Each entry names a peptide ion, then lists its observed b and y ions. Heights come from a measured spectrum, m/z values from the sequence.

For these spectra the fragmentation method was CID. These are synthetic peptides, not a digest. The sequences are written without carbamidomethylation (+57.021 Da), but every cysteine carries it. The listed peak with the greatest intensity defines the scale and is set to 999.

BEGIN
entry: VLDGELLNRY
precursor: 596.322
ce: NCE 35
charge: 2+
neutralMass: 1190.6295
MZ | int | Ion
:-: | :-: | :-:
182.081 | 30 | y1
213.160 | 120 | b2
328.187 | 90 | b3
338.182 | 100 | y2
385.208 | 20 | b4
452.225 | 549 | y3
490.246 | 30 | y8++
505.785 | 999 | b9++
514.251 | 190 | b5
546.788 | 70 | y9++
565.309 | 519 | y4
627.335 | 250 | b6
678.393 | 440 | y5
740.419 | 280 | b7
807.436 | 80 | y6
854.462 | 50 | b8
864.457 | 200 | y7
979.484 | 769 | y8
1010.563 | 120 | b9
1092.568 | 30 | y9
END

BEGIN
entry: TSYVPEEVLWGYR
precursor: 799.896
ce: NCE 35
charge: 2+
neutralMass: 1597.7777
MZ | int | Ion
:-: | :-: | :-:
338.182 | 10 | y2
352.150 | 110 | b3
395.204 | 70 | y3
451.219 | 170 | b4
574.790 | 130 | y9++
581.283 | 100 | y4
624.325 | 50 | y10++
694.367 | 60 | y5
705.856 | 40 | y11++
793.436 | 20 | y6
905.425 | 30 | b8
922.478 | 20 | y7
1018.509 | 50 | b9
1051.521 | 10 | y8
1148.573 | 999 | y9
1204.589 | 60 | b10
1247.642 | 50 | y10
1261.610 | 10 | b11
1410.705 | 10 | y11
1424.673 | 20 | b12
END

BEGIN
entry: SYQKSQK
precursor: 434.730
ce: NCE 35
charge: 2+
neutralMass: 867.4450
MZ | int | Ion
:-: | :-: | :-:
147.113 | 159 | y1
251.103 | 333 | b2
275.171 | 32 | y2
309.682 | 127 | y5++
362.203 | 507 | y3
379.161 | 143 | b3
391.214 | 254 | y6++
490.298 | 491 | y4
507.256 | 95 | b4
594.288 | 63 | b5
618.357 | 999 | y5
722.347 | 238 | b6
END

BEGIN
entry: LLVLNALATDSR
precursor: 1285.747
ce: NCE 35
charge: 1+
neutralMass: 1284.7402
MZ | int | Ion
:-: | :-: | :-:
377.178 | 74 | y3
439.328 | 64 | b4
478.226 | 159 | y4
549.263 | 648 | y5
553.371 | 96 | b5
624.408 | 776 | b6
662.347 | 617 | y6
733.384 | 999 | y7
737.492 | 276 | b7
808.529 | 372 | b8
847.427 | 574 | y8
909.577 | 191 | b9
960.511 | 457 | y9
1024.604 | 223 | b10
1059.579 | 521 | y10
1111.636 | 223 | b11
1172.663 | 266 | y11
END

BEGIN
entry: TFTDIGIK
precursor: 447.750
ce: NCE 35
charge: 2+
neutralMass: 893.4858
MZ | int | Ion
:-: | :-: | :-:
249.123 | 310 | b2
317.218 | 10 | y3
350.171 | 20 | b3
397.226 | 20 | y7++
430.302 | 50 | y4
465.198 | 20 | b4
545.329 | 50 | y5
646.377 | 999 | y6
748.388 | 20 | b7
793.445 | 20 | y7
END

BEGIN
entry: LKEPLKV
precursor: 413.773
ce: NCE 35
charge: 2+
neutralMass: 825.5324
MZ | int | Ion
:-: | :-: | :-:
242.186 | 529 | b2
246.181 | 110 | y2
355.234 | 340 | b6++
357.231 | 370 | y6++
359.265 | 30 | y3
371.229 | 380 | b3
456.318 | 589 | y4
468.282 | 100 | b4
581.366 | 260 | b5
585.361 | 999 | y5
709.461 | 150 | b6
713.456 | 80 | y6
END

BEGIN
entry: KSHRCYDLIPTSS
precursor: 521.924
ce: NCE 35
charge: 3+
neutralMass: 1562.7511
MZ | int | Ion
:-: | :-: | :-:
193.082 | 48 | y2
391.182 | 238 | y4
504.266 | 333 | y5
509.294 | 95 | b4
587.295 | 714 | b9++
635.822 | 24 | b10++
686.346 | 666 | b11++
718.335 | 95 | y12++
729.862 | 999 | b12++
END

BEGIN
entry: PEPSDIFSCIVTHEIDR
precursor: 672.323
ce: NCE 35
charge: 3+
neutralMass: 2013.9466
MZ | int | Ion
:-: | :-: | :-:
227.103 | 61 | b2
532.273 | 15 | y4
615.301 | 31 | y10++
688.835 | 61 | y11++
745.377 | 77 | y12++
770.379 | 31 | y6
802.891 | 46 | y13++
846.406 | 46 | y14++
869.448 | 31 | y7
894.933 | 999 | y15++
920.925 | 15 | b16++
959.454 | 46 | y16++
END

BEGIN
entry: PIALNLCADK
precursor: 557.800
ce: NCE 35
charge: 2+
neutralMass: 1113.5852
MZ | int | Ion
:-: | :-: | :-:
211.144 | 150 | b2
262.140 | 20 | y2
282.181 | 140 | b3
333.177 | 30 | y3
395.265 | 50 | b4
493.208 | 110 | y4
509.308 | 40 | b5
606.292 | 80 | y5
622.392 | 40 | b6
720.334 | 230 | y6
782.423 | 20 | b7
833.419 | 210 | y7
853.460 | 10 | b8
904.456 | 999 | y8
968.487 | 40 | b9
1017.540 | 70 | y9
END